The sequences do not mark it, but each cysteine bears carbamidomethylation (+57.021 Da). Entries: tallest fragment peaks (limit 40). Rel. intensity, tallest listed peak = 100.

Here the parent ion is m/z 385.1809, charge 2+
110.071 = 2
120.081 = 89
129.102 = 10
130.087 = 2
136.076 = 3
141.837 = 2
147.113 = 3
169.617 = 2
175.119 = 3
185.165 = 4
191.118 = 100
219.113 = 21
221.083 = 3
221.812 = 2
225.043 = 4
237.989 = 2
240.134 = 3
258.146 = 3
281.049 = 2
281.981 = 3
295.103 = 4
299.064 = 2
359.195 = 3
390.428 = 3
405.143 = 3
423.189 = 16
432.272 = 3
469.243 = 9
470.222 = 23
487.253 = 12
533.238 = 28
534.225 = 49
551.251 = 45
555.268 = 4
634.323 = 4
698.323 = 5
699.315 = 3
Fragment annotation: 147.113 [y1 +K], 423.189 [y3 +M(+15.99)E], 551.251 [y4 +Q], 698.323 [y5 +F], 219.113 [b2 +AF], 129.102 [y1-H2O], 130.087 [y1-NH3], 258.146 [y2-H2O], 359.195 [y3-CH4SO], 487.253 [y4-CH4SO], 533.238 [y4-H2O], 534.225 [y4-NH3], 634.323 [y5-CH4SO], 191.118 [a2], 405.143 [internal-QM(+15.99)E], 120.081 [imm F]
Candidate peptides:
  AFQM(+15.99)EK (fairly high)
Mods: oxidation on M4 | Elemental formula: C33H52N8O11S | Bonds covered: 4 of 5 | Protein match: Tripartite motif-containing protein 55 (TRIM55, Q9BYV6) | Position in protein: 294-299 | Organism: Homo sapiens | Residues whose order the peaks leave open: M4-E5

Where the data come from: Species sampled: Homo sapiens. Proteins were cut into peptides with trypsin. The fragments were produced by HCD.